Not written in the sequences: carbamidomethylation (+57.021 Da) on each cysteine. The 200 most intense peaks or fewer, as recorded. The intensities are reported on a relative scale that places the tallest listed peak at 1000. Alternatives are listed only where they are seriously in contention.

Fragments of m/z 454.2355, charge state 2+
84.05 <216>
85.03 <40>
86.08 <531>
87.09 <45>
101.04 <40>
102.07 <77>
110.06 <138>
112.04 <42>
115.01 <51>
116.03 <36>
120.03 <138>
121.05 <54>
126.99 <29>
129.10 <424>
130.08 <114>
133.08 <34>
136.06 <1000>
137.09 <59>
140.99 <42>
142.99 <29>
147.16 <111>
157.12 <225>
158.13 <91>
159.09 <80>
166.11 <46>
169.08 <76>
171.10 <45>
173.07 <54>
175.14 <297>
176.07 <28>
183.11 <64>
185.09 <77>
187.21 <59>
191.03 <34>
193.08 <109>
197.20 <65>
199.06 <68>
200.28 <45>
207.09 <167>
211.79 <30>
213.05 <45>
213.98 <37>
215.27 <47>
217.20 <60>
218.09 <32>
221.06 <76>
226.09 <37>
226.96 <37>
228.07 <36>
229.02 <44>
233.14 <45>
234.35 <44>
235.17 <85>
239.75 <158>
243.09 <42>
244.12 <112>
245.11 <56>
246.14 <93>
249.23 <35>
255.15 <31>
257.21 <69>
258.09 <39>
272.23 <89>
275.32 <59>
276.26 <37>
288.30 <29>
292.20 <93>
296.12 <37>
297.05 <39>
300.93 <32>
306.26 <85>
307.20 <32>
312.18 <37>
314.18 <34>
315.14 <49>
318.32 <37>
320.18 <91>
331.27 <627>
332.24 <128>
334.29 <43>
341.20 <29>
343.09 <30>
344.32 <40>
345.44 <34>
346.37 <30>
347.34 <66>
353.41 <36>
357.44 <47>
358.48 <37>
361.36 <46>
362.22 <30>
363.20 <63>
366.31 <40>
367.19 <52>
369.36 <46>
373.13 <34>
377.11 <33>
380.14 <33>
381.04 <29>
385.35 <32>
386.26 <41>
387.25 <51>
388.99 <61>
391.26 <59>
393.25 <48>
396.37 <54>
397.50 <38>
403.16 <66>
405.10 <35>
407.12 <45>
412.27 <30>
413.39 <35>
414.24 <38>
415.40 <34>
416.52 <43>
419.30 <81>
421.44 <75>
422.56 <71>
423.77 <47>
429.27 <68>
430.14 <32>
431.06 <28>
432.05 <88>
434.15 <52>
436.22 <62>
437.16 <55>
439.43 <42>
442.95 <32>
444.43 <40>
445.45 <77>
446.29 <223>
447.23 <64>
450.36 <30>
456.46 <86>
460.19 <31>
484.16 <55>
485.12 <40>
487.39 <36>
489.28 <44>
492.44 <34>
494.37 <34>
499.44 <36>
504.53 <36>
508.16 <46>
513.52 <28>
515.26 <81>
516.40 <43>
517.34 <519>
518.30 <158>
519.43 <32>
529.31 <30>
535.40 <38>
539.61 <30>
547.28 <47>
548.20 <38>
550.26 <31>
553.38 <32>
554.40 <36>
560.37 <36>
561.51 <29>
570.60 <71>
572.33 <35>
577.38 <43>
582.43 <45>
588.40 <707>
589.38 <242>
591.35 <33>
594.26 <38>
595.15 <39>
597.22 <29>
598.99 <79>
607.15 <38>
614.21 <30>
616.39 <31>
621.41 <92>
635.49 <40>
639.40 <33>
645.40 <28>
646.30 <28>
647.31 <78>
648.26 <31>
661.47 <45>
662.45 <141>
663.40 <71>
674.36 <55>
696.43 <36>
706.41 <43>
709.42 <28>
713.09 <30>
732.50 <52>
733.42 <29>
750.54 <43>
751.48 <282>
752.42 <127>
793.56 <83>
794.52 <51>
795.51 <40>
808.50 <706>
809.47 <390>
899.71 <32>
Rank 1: VGYAADGVR
Chance of being right: 99%
Close rivals: none found
Mods: none; Formula: C39H62N12O13; Monoisotopic mass: 906.4559 Da; Matched intensity: 39%; Bond coverage: 7 of 8; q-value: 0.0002; Protein: Splicing factor, CC1 family protein (TGME49_312530, A0A125YMG0); Residues: 400-408; Taxon: Toxoplasma gondii; Neutral mass: 906.456 Da; Residues the ladder does not order: G7-V8
Fragment annotation: y1+ +R = 175.14; y3+ +GV = 331.27; y4+ +D = 446.29; y5+ +A = 517.34; y6+ +A = 588.40; y7+ +Y = 751.48; y8+ +G = 808.50; b2+ +VG = 157.12; b3+ +Y = 320.18; b4+ +A = 391.26; b6+ +AD = 577.38; a2+ = 129.10; a3+ = 292.20; imm. Y = 136.06; y4+ isotope = 447.23; y5+ isotope = 518.30; y6+ isotope = 589.38; y7+ isotope = 752.42; y8+ isotope = 809.47

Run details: Organism(s): Toxoplasma gondii. Proteins were digested with trypsin. Run on Orbitrap Eclipse. The fragment scans are low resolution (about ±0.5 m/z).